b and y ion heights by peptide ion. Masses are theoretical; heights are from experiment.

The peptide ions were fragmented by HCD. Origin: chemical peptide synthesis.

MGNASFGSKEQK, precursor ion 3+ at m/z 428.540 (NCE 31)
147.1128 / 32 [y(1)]; 189.0692 / 25 [b(2)]; 275.1714 / 22 [y(2)]; 303.1122 / 11 [b(3)]; 310.1741 / 4 [y(5)²⁺]; 338.6848 / 12 [y(6)²⁺]; 374.1493 / 3 [b(4)]; 404.2140 / 14 [y(3)]; 412.2191 / 28 [y(7)²⁺]; 455.7351 / 48 [y(8)²⁺];
461.1813 / 2 [b(5)]; 491.2536 / 39 [y(9)²⁺]; 532.3090 / 12 [y(4)]; 548.2751 / 19 [y(10)²⁺]; 576.7858 / 73 [y(11)²⁺]; 619.3409 / 22 [y(5)]; 676.3624 / 100 [y(6)]; 823.4308 / 71 [y(7)]; 910.4629 / 62 [y(8)]; 981.5000 / 18 [y(9)]

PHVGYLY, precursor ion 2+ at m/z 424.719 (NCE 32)
182.0812 / 100 [y(1)]; 235.1190 / 78 [b(2)]; 295.1652 / 9 [y(2)]; 334.1874 / 16 [b(3)]; 391.2088 / 24 [b(4)]; 554.2722 / 58 [b(5)]; 667.3562 / 15 [b(6)]

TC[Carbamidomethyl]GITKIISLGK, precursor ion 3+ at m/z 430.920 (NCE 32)
147.1128 / 33 [y(1)]; 204.1343 / 93 [y(2)]; 259.1708 / 2 [y(5)²⁺]; 262.0856 / 30 [b(2)]; 315.7129 / 2 [y(6)²⁺]; 317.2183 / 35 [y(3)]; 319.1071 / 25 [b(3)]; 379.7604 / 9 [y(7)²⁺]; 404.2504 / 100 [y(4)]; 430.2842 / 26 [y(8)²⁺];
432.1911 / 17 [b(4)]; 486.8262 / 3 [y(9)²⁺]; 515.3370 / 40 [y(10)²⁺]; 517.3344 / 79 [y(5)]; 533.2388 / 5 [b(5)]; 595.3523 / 27 [y(11)²⁺]; 630.4185 / 62 [y(6)]; 661.3338 / 5 [b(6)]; 758.5134 / 21 [y(7)]; 774.4178 / 6 [b(7)];
859.5612 / 36 [y(8)]; 1029.6666 / 2 [y(10)]

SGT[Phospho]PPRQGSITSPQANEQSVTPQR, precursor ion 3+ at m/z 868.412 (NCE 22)
175.1190 / 8 [y(1)]; 400.2303 / 65 [y(3)]; 431.1844 / 7 [b(8)²⁺]; 501.2780 / 55 [y(4)]; 600.3464 / 8 [y(5)]; 625.2823 / 24 [b(12)²⁺]; 677.8391 / 100 [y(12)²⁺]; 687.3784 / 29 [y(6)]; 721.3552 / 34 [y(13)²⁺]; 737.8380 / 28 [b(14)²⁺];
771.8790 / 18 [y(14)²⁺]; 773.3565 / 25 [b(15)²⁺]; 815.4370 / 26 [y(7)]; 830.3779 / 27 [b(16)²⁺]; 894.8992 / 40 [b(17)²⁺]; 944.4796 / 21 [y(8)]; 958.9285 / 34 [b(18)²⁺]; 1002.4446 / 17 [b(19)²⁺]; 1051.9788 / 36 [b(20)²⁺]; 1058.5225 / 35 [y(9)];
1061.4775 / 17 [b(10)]; 1102.5026 / 52 [b(21)²⁺]; 1129.5596 / 24 [y(10)]; 1139.5803 / 15 [y(21)²⁺]; 1162.5253 / 19 [b(11)]; 1249.5573 / 32 [b(12)]; 1354.6710 / 23 [y(12)]

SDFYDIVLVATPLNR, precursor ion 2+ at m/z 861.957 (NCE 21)
175.1190 / 2 [y(1)]; 289.1619 / 2 [y(2)]; 350.1347 / 8 [b(3)]; 499.2987 / 65 [y(4)]; 513.1980 / 4 [b(4)]; 600.3464 / 78 [y(5)]; 628.2249 / 16 [b(5)]; 671.3835 / 100 [y(6)]; 687.3930 / 1 [y(12)²⁺]; 741.3090 / 33 [b(6)];
770.4519 / 63 [y(7)]; 840.3774 / 41 [b(7)]; 883.5359 / 61 [y(8)]; 953.4615 / 37 [b(8)]; 982.6044 / 43 [y(9)]; 1052.5299 / 34 [b(9)]; 1095.6885 / 8 [y(10)]; 1123.5670 / 23 [b(10)]; 1210.7155 / 8 [y(11)]; 1224.6146 / 10 [b(11)];
1373.7787 / 2 [y(12)]

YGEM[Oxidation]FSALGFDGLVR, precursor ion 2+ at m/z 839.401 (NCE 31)
175.1190 / 12 [y(1)]; 221.0921 / 13 [b(2)]; 274.1874 / 6 [y(2)]; 350.1347 / 26 [b(3)]; 444.2929 / 40 [y(4)]; 497.1701 / 24 [b(4)]; 559.3198 / 14 [y(5)]; 644.2385 / 5 [b(5)]; 664.8370 / 2 [y(12)²⁺]; 706.3882 / 16 [y(6)];
731.2705 / 3 [b(6)]; 763.4097 / 100 [y(7)]; 802.3076 / 4 [b(7)]; 876.4938 / 58 [y(8)]; 915.3917 / 2 [b(8)]; 947.5309 / 49 [y(9)]; 1034.5629 / 75 [y(10)]; 1181.6313 / 41 [y(11)]; 1328.6667 / 5 [y(12)]; 1514.7308 / 2 [y(14)]

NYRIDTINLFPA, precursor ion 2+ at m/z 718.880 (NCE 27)
187.1077 / 100 [y(2)]; 334.1761 / 10 [y(3)]; 438.7323 / 1 [b(7)²⁺]; 495.7538 / 19 [b(8)²⁺]; 552.2958 / 15 [b(9)²⁺]; 625.8300 / 1 [b(10)²⁺]; 662.3256 / 3 [b(5)]; 763.3734 / 2 [b(6)]; 876.4574 / 7 [b(7)]; 990.5003 / 24 [b(8)];
1103.5844 / 32 [b(9)]; 1250.6528 / 81 [b(10)]

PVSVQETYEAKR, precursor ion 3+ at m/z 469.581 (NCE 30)
175.1190 / 30 [y(1)]; 187.6292 / 6 [y(3)²⁺]; 197.1284 / 38 [b(2)]; 252.1505 / 2 [y(4)²⁺]; 284.1605 / 18 [b(3)]; 303.2139 / 8 [y(2)]; 333.6821 / 19 [y(5)²⁺]; 374.2510 / 44 [y(3)]; 383.2289 / 16 [b(4)]; 384.2060 / 14 [y(6)²⁺];
448.7273 / 2 [y(7)²⁺]; 503.2936 / 74 [y(4)]; 511.2875 / 24 [b(5)]; 512.7565 / 32 [y(8)²⁺]; 562.2908 / 25 [y(9)²⁺]; 605.8068 / 100 [y(10)²⁺]; 640.3301 / 18 [b(6)]; 655.3409 / 28 [y(11)²⁺]; 666.3569 / 89 [y(5)]; 741.3777 / 9 [b(7)];
767.4046 / 63 [y(6)]; 896.4472 / 58 [y(7)]; 1024.5059 / 36 [y(8)]

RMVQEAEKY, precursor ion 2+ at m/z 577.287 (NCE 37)
182.0812 / 9 [y(1)]; 258.1416 / 9 [b(4)²⁺]; 288.1489 / 5 [b(2)]; 310.1761 / 32 [y(2)]; 320.1529 / 1 [y(5)²⁺]; 322.6629 / 5 [b(5)²⁺]; 358.1814 / 1 [b(6)²⁺]; 387.2173 / 14 [b(3)]; 439.2187 / 2 [y(3)]; 486.7502 / 2 [b(8)²⁺];
510.2558 / 2 [y(4)]; 515.2759 / 26 [b(4)]; 644.3185 / 77 [b(5)]; 715.3556 / 50 [b(6)]; 844.3982 / 100 [b(7)]; 972.4931 / 10 [b(8)]

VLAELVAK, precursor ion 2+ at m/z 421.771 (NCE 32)
147.1128 / 9 [y(1)]; 213.1598 / 27 [b(2)]; 218.1499 / 35 [y(2)]; 284.1969 / 6 [b(3)]; 317.2183 / 24 [y(3)]; 413.2395 / 22 [b(4)]; 430.3024 / 19 [y(4)]; 526.3235 / 4 [b(5)]; 559.3450 / 17 [y(5)]; 630.3821 / 100 [y(6)];
743.4662 / 35 [y(7)]

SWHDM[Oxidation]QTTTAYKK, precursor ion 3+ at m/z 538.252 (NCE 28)
147.1128 / 15 [y(1)]; 255.1577 / 2 [y(4)²⁺]; 274.1186 / 31 [b(2)]; 275.2078 / 12 [y(2)]; 305.6816 / 15 [y(5)²⁺]; 337.1236 / 4 [b(5)²⁺]; 356.2054 / 14 [y(6)²⁺]; 401.1529 / 13 [b(6)²⁺]; 406.7292 / 10 [y(7)²⁺]; 411.1775 / 16 [b(3)];
438.2711 / 20 [y(3)]; 451.6767 / 27 [b(7)²⁺]; 470.7585 / 2 [y(8)²⁺]; 502.2005 / 4 [b(8)²⁺]; 509.3082 / 35 [y(4)]; 544.2762 / 5 [y(9)²⁺]; 552.7244 / 2 [b(9)²⁺]; 601.7897 / 19 [y(10)²⁺]; 610.3559 / 87 [y(5)]; 670.3192 / 100 [y(11)²⁺];
673.2399 / 12 [b(5)]; 711.4036 / 77 [y(6)]; 733.8221 / 2 [b(12)²⁺]; 763.3588 / 3 [y(12)²⁺]; 801.2985 / 15 [b(6)]; 812.4512 / 20 [y(7)]; 902.3461 / 8 [b(7)]; 940.5098 / 1 [y(8)]; 1003.3938 / 2 [b(8)]; 1175.4786 / 2 [b(10)];
1338.5419 / 2 [b(11)]

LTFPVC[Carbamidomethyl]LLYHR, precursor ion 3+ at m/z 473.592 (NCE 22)
175.1190 / 6 [y(1)]; 215.1390 / 20 [b(2)]; 312.1779 / 2 [y(2)]; 431.2236 / 1 [y(6)²⁺]; 475.2412 / 7 [y(3)]; 480.7578 / 4 [y(7)²⁺]; 529.2842 / 81 [y(8)²⁺]; 588.3253 / 3 [y(4)]; 602.8184 / 100 [y(9)²⁺]; 653.3423 / 31 [y(10)²⁺];
701.4093 / 3 [y(5)]; 861.4399 / 6 [y(6)]; 960.5084 / 2 [y(7)]; 1057.5612 / 3 [y(8)]

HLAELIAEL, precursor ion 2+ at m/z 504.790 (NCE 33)
132.1019 / 44 [y(1)]; 251.1503 / 25 [b(2)]; 261.1445 / 5 [y(2)]; 282.6606 / 2 [b(5)²⁺]; 322.1874 / 10 [b(3)]; 332.1816 / 3 [y(3)]; 339.2027 / 5 [b(6)²⁺]; 451.2299 / 33 [b(4)]; 564.3140 / 100 [b(5)]; 677.3981 / 59 [b(6)];
748.4352 / 32 [b(7)]; 877.4778 / 15 [b(8)]

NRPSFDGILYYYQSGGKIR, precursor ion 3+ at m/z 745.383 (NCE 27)
175.1190 / 17 [y(1)]; 271.1513 / 11 [b(2)]; 309.1901 / 11 [y(6)²⁺]; 387.6801 / 6 [b(7)²⁺]; 444.2221 / 22 [b(8)²⁺]; 454.7511 / 22 [y(8)²⁺]; 500.7642 / 44 [b(9)²⁺]; 530.3409 / 33 [y(5)]; 536.2827 / 28 [y(9)²⁺]; 582.2958 / 33 [b(10)²⁺];
617.3729 / 78 [y(6)]; 617.8144 / 33 [y(10)²⁺]; 663.8275 / 11 [b(11)²⁺]; 674.3564 / 17 [y(11)²⁺]; 717.3315 / 17 [b(6)]; 774.3529 / 50 [b(7)]; 887.4370 / 100 [b(8)]; 908.4948 / 100 [y(8)]; 982.4993 / 11 [y(17)²⁺]; 1000.5211 / 94 [b(9)];
1071.5582 / 72 [y(9)]; 1163.5844 / 61 [b(10)]; 1234.6215 / 44 [y(10)]; 1326.6477 / 28 [b(11)]; 1347.7056 / 17 [y(11)]; 1489.7111 / 11 [b(12)]